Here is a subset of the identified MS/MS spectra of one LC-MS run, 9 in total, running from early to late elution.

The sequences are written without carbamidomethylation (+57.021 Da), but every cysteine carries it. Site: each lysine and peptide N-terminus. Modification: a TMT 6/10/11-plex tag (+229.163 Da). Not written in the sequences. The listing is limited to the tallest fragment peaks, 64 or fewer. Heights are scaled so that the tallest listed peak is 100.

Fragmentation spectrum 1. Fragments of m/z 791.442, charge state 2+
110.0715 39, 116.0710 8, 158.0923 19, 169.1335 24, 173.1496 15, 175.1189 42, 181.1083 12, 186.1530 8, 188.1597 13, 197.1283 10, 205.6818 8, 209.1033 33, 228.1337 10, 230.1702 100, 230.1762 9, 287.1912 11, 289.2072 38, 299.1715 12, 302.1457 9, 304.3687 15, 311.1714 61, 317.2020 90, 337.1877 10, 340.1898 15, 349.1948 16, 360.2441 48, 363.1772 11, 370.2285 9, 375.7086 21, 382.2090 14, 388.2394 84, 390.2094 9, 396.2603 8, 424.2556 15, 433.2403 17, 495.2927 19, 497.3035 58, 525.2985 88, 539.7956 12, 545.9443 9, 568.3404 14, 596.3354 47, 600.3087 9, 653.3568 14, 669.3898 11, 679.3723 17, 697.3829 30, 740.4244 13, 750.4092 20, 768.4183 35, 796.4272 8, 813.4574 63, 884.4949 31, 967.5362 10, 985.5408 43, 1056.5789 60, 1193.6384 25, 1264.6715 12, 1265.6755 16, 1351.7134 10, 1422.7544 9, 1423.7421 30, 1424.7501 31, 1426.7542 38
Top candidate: SAHATAPVNIAGSR isolated at M+1 (prob. 99%)
PTMs: only the fixed ones
Chemical formula: C64[13C]4H114N21[15N]O21
Share of listed intensity explained: 81%
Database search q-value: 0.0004
Ions assigned: immonium H = 110.0715, y1-NH3 = 158.0923, internal PV-CO = 169.1335, y1 = 175.1189, internal AH-CO = 181.1083, internal PV = 197.1283, internal AH = 209.1033, internal NI = 228.1337, whole tag = 230.1702, a1 = 289.2072, internal NIA = 299.1715, y3-NH3 = 302.1457, internal PVN = 311.1714, b1 = 317.2020, a2 = 360.2441, b2-H2O = 370.2285, internal APVN = 382.2090, b2 = 388.2394, y4 = 390.2094, internal PVNI = 424.2556, b7²⁺ = 433.2403, internal PVNIA = 495.2927, a3 = 497.3035, b3 = 525.2985, b9²⁺ = 539.7956, a4 = 568.3404, b4 = 596.3354, y6-NH3 = 600.3087, a5 = 669.3898, b5-H2O = 679.3723, b5 = 697.3829, a6 = 740.4244, b6-H2O = 750.4092, b6 = 768.4183, y8-NH3 = 796.4272, y8 = 813.4574, y9 = 884.4949, y10-H2O = 967.5362, y10 = 985.5408, y11 = 1056.5789, y12 = 1193.6384, y13 = 1264.6715, y13 isotope = 1265.6755

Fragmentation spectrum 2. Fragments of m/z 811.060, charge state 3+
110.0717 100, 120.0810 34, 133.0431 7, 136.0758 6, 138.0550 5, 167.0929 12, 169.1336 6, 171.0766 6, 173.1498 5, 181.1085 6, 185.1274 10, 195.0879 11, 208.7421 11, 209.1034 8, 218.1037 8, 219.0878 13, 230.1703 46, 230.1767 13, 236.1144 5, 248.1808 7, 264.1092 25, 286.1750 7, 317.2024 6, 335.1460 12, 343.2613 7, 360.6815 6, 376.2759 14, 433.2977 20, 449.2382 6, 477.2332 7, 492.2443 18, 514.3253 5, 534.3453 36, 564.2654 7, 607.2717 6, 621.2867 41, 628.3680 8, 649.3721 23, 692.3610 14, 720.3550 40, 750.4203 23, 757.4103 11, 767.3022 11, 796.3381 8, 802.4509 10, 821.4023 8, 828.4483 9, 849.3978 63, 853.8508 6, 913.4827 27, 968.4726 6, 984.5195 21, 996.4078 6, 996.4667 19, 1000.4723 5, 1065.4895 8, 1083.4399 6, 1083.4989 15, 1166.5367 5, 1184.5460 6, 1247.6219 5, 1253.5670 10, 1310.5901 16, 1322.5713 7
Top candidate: SCSGVEFSTS[Dehydrated]GHAYTDTGK (prob. 85%)
PTMs: dehydration on S10
Chemical formula: C98[13C]8H161N25[15N]2O36S
Share of listed intensity explained: 77%
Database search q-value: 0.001
Ions assigned: immonium H = 110.0717, immonium F = 120.0810, immonium C(cam) = 133.0431, immonium Y = 136.0758, internal GH-CO = 167.0929, internal TS[Dehydrated] = 171.0766, internal HA-CO = 181.1085, internal GH = 195.0879, internal HA = 209.1034, whole tag = 230.1703, internal S[Dehydrated]GH = 264.1092, b1 = 317.2024, internal S[Dehydrated]GHA = 335.1460, y1 = 376.2759, y2 = 433.2977, a2 = 449.2382, b2 = 477.2332, y3 = 534.3453, b3 = 564.2654, b4 = 621.2867, y4 = 649.3721, a5 = 692.3610, b5 = 720.3550, y5 = 750.4203, a6 = 821.4023, b6 = 849.3978, y6 = 913.4827, a7 = 968.4726, y7 = 984.5195, b7 = 996.4667, b8-H2O = 1065.4895, b8 = 1083.4989, b9-H2O = 1166.5367, b9 = 1184.5460, y10 = 1247.6219, b10 = 1253.5670, b11 = 1310.5901

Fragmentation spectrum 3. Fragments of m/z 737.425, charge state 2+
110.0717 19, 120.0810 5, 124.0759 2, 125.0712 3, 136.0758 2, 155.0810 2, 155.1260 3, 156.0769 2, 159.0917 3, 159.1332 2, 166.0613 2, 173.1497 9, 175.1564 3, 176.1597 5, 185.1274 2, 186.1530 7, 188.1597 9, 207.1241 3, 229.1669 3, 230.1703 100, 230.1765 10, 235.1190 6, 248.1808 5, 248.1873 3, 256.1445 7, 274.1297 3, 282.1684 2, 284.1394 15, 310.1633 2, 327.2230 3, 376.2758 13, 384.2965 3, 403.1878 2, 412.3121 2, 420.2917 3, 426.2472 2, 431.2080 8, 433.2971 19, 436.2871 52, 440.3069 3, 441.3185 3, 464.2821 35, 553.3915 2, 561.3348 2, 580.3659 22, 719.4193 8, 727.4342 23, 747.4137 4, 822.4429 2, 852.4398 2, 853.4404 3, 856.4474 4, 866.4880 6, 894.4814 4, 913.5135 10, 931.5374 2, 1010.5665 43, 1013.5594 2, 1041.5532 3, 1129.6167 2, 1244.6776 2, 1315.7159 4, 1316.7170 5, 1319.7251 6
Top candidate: PHPWFFGK (prob. 99%)
PTMs: only the fixed ones
Chemical formula: C69[13C]8H106N14[15N]2O13
Share of listed intensity explained: 76%
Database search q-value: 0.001
Ions assigned: immonium H = 110.0717, immonium F = 120.0810, immonium W = 159.0917, internal HP-CO = 207.1241, whole tag = 230.1703, internal HP = 235.1190, internal PW-CO = 256.1445, internal PW = 284.1394, b1 = 327.2230, y1 = 376.2758, internal PWF = 431.2080, y2 = 433.2971, a2 = 436.2871, b2 = 464.2821, b3 = 561.3348, y3 = 580.3659, a4 = 719.4193, y4 = 727.4342, b4 = 747.4137, a5 = 866.4880, b5 = 894.4814, y5 = 913.5135, y6 = 1010.5665, a6 = 1013.5594, b6 = 1041.5532

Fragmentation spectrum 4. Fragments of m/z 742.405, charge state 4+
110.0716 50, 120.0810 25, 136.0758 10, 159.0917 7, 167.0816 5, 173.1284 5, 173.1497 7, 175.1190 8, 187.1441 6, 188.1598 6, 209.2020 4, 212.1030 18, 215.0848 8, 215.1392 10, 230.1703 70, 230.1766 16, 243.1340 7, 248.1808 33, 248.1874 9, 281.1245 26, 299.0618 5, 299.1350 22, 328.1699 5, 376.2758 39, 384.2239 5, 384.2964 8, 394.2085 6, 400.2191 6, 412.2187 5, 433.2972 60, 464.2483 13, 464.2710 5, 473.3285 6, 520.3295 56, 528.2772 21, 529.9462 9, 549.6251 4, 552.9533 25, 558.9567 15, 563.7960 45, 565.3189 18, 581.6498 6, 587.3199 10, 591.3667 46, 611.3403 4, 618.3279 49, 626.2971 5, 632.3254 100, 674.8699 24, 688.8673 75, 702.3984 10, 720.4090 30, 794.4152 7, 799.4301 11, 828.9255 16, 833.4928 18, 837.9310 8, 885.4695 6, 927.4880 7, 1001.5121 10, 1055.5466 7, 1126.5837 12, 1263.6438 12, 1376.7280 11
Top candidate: SFTPHQQAHIPNSIMTILEASGK isolated at M+1 (prob. 99%)
PTMs: only the fixed ones
Chemical formula: C126[13C]8H215N33[15N]2O38S
Share of listed intensity explained: 76%
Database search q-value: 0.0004
Ions assigned: immonium H = 110.0716, immonium F = 120.0810, internal TI-CO = 187.1441, internal PN = 212.1030, internal TI = 215.1392, whole tag = 230.1703, internal LE = 243.1340, internal PNS-H2O = 281.1245, internal PNS = 299.1350, y1 = 376.2758, b5²⁺ = 400.2191, internal IPNS = 412.2187, y2 = 433.2972, b6²⁺ = 464.2483, b2 = 464.2710, y3 = 520.3295, b7²⁺ = 528.2772, b12³⁺ = 529.9462, b13³⁺ = 558.9567, b8²⁺ = 563.7960, b3 = 565.3189, y4 = 591.3667, b9²⁺ = 632.3254, b10²⁺ = 688.8673, y5-H2O = 702.3984, y5 = 720.4090, b12²⁺ = 794.4152, b5 = 799.4301, b13-H2O²⁺ = 828.9255, y6 = 833.4928, b13²⁺ = 837.9310, b14-H2O²⁺ = 885.4695, b6 = 927.4880, b16-H2O²⁺ = 1001.5121, b7 = 1055.5466, b8 = 1126.5837, b9 = 1263.6438, b10 = 1376.7280

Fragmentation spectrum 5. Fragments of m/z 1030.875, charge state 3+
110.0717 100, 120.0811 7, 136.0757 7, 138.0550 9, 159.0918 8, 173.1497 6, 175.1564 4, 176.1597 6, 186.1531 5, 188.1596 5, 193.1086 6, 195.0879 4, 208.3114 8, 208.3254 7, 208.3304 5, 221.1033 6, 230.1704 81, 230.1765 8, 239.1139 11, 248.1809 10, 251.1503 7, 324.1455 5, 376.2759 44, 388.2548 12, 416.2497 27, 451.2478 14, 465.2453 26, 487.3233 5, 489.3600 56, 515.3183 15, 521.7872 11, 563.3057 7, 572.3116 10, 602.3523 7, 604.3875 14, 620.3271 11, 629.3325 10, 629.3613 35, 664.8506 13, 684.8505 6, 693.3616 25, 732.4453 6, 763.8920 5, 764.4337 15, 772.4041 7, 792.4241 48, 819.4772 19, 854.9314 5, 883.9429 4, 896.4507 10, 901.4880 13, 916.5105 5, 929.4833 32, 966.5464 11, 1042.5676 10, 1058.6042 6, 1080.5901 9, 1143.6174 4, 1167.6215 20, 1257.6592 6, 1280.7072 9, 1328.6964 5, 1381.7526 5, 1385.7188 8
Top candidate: WVNYHLTNAGWHTISNFSQDIK isolated at M+1 (prob. 99%)
PTMs: only the fixed ones
Chemical formula: C137[13C]8H211N35[15N]2O38
Share of listed intensity explained: 86%
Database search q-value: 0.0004
Ions assigned: immonium H = 110.0717, immonium F = 120.0811, immonium Y = 136.0757, immonium W = 159.0918, internal HT-H2O = 221.1033, whole tag = 230.1704, internal HT = 239.1139, internal HL = 251.1503, internal WH = 324.1455, y1 = 376.2759, a1 = 388.2548, b1 = 416.2497, b5²⁺ = 465.2453, a2 = 487.3233, y2 = 489.3600, b2 = 515.3183, b6²⁺ = 521.7872, b7-H2O²⁺ = 563.3057, b7²⁺ = 572.3116, y3 = 604.3875, b8-H2O²⁺ = 620.3271, b8²⁺ = 629.3325, b3 = 629.3613, b9²⁺ = 664.8506, b10-NH3²⁺ = 684.8505, b10²⁺ = 693.3616, y4 = 732.4453, a4 = 764.4337, b4 = 792.4241, y5 = 819.4772, b12²⁺ = 854.9314, b13-H2O²⁺ = 896.4507, a5 = 901.4880, b5 = 929.4833, y6 = 966.5464, b6 = 1042.5676, y7 = 1080.5901, b7 = 1143.6174, y8 = 1167.6215, b8 = 1257.6592, y9 = 1280.7072, b9 = 1328.6964, y10 = 1381.7526, b10 = 1385.7188

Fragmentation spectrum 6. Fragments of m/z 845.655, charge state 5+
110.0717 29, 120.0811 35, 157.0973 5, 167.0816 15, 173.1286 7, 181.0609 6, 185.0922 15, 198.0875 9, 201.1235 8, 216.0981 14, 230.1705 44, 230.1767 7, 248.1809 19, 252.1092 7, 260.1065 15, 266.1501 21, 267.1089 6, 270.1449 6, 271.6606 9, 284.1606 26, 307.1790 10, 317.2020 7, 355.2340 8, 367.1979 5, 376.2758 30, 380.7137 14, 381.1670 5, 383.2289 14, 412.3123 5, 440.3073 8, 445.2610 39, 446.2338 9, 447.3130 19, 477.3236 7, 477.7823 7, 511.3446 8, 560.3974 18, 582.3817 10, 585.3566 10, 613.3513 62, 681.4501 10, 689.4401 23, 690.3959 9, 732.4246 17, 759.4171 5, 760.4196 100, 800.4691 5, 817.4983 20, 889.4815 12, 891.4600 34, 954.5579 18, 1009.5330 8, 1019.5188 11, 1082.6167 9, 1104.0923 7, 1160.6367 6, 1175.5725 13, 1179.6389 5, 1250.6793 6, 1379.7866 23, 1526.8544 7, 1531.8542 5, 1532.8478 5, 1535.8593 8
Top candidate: SQPAFMQSSLSQPSVVLSGTAIHNFPTVQHQELAK isolated at M+1 (prob. 99%)
PTMs: only the fixed ones
Chemical formula: C182[13C]8H302N48[15N]2O56S
Share of listed intensity explained: 80%
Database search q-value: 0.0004
Ions assigned: immonium H = 110.0717, immonium F = 120.0811, internal PS-CO = 157.0973, internal PS-H2O = 167.0816, internal SL-CO = 173.1286, internal PS = 185.0922, internal QS-H2O = 198.0875, internal SL = 201.1235, internal QS = 216.0981, whole tag = 230.1705, internal HN = 252.1092, internal MQ = 260.1065, internal PSV-H2O = 266.1501, internal PSV = 284.1606, b1 = 317.2020, y1 = 376.2758, internal PSVV = 383.2289, b2 = 445.2610, y2 = 447.3130, y6²⁺ = 477.7823, y3 = 560.3974, a4 = 585.3566, b4 = 613.3513, y4 = 689.4401, y10²⁺ = 690.3959, a5 = 732.4246, b5 = 760.4196, y5-NH3 = 800.4691, y5 = 817.4983, y13²⁺ = 889.4815, b6 = 891.4600, y6 = 954.5579, b7 = 1019.5188, y7 = 1082.6167, y18²⁺ = 1104.0923, y19²⁺ = 1160.6367, b9-H2O = 1175.5725, y10 = 1379.7866, y11 = 1526.8544

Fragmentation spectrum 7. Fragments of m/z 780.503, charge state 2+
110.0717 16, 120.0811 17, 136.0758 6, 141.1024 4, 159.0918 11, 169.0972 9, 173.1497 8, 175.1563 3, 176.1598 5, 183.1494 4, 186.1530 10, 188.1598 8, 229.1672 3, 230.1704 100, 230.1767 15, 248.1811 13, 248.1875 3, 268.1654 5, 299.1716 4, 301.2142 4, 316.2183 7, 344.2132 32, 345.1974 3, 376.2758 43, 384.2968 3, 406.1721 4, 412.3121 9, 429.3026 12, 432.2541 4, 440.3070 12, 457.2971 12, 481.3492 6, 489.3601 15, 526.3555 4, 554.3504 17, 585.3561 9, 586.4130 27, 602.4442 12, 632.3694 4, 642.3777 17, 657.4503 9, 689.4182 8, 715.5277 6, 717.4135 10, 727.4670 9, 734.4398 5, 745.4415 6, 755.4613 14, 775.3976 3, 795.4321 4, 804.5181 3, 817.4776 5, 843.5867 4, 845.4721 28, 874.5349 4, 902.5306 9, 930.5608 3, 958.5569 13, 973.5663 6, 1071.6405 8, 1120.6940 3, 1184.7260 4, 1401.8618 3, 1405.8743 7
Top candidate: PLNYQILLK (prob. 99%)
PTMs: only the fixed ones
Chemical formula: C69[13C]8H128N14[15N]2O17
Share of listed intensity explained: 47%
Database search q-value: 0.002
Ions assigned: immonium Y = 136.0758, whole tag = 230.1704, y1 = 376.2758, internal NYQ = 406.1721, a2 = 412.3121, b2 = 440.3070, y2 = 489.3601, a3 = 526.3555, b3 = 554.3504, y3 = 602.4442, a4 = 689.4182, y4 = 715.5277, b4 = 717.4135, a5 = 817.4776, y5 = 843.5867, b5 = 845.4721, a6 = 930.5608, b6 = 958.5569, b7 = 1071.6405, y7 = 1120.6940, b8 = 1184.7260

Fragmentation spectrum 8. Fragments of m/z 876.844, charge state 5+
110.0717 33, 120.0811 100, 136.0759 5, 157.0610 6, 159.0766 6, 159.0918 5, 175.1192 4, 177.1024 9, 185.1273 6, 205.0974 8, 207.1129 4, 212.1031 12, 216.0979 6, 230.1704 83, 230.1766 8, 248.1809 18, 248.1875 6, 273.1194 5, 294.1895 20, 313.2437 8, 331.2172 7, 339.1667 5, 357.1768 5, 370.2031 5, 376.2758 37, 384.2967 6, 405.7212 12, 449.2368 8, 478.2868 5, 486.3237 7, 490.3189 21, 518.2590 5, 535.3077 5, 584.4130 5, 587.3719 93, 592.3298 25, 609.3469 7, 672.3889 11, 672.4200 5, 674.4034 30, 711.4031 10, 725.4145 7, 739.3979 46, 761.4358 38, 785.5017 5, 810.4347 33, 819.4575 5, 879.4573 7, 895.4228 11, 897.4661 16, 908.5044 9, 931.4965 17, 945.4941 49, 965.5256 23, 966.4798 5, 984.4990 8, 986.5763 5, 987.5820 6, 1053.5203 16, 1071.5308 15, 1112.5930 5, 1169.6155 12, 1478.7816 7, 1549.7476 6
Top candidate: TFGGFASSSFGEQKPTGTFSSGGGSVASQGFGFSSPNK isolated at M+1 (prob. 98%)
PTMs: only the fixed ones
Chemical formula: C187[13C]12H295N46[15N]3O62
Share of listed intensity explained: 78%
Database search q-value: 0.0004
Ions assigned: immonium F = 120.0811, internal AS = 159.0766, internal FG-CO = 177.1024, internal FG = 205.0974, internal PN = 212.1031, internal SQ = 216.0979, whole tag = 230.1704, internal SQG = 273.1194, y3²⁺ = 294.1895, b1 = 331.2172, internal PTGT = 357.1768, y1 = 376.2758, b2 = 478.2868, internal QK = 486.3237, y2 = 490.3189, b3 = 535.3077, y3 = 587.3719, b4 = 592.3298, internal GEQK = 672.3889, y4 = 674.4034, a5 = 711.4031, b5 = 739.3979, y5 = 761.4358, b6 = 810.4347, b7-H2O = 879.4573, b7 = 897.4661, y6 = 908.5044, b14²⁺ = 945.4941, y7 = 965.5256, b8-H2O = 966.4798, b8 = 984.4990, b9-H2O = 1053.5203, b9 = 1071.5308, y8 = 1112.5930, y9 = 1169.6155

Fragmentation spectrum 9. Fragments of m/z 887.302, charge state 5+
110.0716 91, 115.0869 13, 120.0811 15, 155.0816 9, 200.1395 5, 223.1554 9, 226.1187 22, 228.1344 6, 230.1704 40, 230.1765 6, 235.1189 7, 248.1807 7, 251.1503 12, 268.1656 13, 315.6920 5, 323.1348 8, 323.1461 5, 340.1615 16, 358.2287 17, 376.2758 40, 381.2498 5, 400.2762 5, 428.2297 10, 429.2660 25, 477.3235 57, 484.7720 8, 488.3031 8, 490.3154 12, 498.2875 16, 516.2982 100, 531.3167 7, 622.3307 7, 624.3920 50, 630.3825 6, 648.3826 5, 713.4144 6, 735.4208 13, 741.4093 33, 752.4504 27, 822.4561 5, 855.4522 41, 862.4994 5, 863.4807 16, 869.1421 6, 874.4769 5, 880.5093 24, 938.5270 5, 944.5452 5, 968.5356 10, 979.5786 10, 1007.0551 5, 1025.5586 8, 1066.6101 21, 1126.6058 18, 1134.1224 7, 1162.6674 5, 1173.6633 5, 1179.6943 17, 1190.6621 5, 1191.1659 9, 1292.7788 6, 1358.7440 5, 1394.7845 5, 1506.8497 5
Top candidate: QASPQNLGTPGLLHPQTSPLLHSLVGQHILSVQQFTK isolated at M+2 (prob. 95%)
PTMs: only the fixed ones
Chemical formula: C194[13C]8H327N53[15N]2O56
Share of listed intensity explained: 86%
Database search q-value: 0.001
Ions assigned: immonium H = 110.0716, immonium F = 120.0811, internal PG = 155.0816, internal NL-CO = 200.1395, internal LH-CO = 223.1554, internal PQ = 226.1187, internal NL = 228.1344, whole tag = 230.1704, internal HP = 235.1189, internal LH = 251.1503, internal PGL = 268.1656, internal GQH = 323.1461, internal PQN = 340.1615, b1 = 358.2287, y1 = 376.2758, internal PGLL = 381.2498, b2 = 429.2660, y2 = 477.3235, a3 = 488.3031, b3-H2O = 498.2875, b3 = 516.2982, y3 = 624.3920, a5 = 713.4144, y4-NH3 = 735.4208, b5 = 741.4093, y4 = 752.4504, b14²⁺ = 822.4561, b6 = 855.4522, y5-H2O = 862.4994, y5-NH3 = 863.4807, y5 = 880.5093, b7 = 968.5356, y6 = 979.5786, b8 = 1025.5586, y7 = 1066.6101, b9 = 1126.6058, b20²⁺ = 1134.1224, y8-NH3 = 1162.6674, y8 = 1179.6943, b21²⁺ = 1190.6621, b21²⁺ isotope = 1191.1659, y9 = 1292.7788, b13 = 1506.8497

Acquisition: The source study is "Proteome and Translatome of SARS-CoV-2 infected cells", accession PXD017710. Organism: Homo sapiens. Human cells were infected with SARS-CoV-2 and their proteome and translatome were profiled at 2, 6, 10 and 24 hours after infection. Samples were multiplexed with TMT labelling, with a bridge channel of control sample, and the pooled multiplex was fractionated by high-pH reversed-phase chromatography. Methanol/chloroform precipitation, urea lysis, LysC/trypsin digestion, C18 SepPak desalting, TMT labelling, pooling, high-pH reversed-phase fractionation (8 fractions); Q Exactive HF. Recorded for this sample: run type: fraction series; material: cells; fraction: 8. Protease used: trypsin. Fragment spectra were generated by HCD and measured on Q Exactive HF.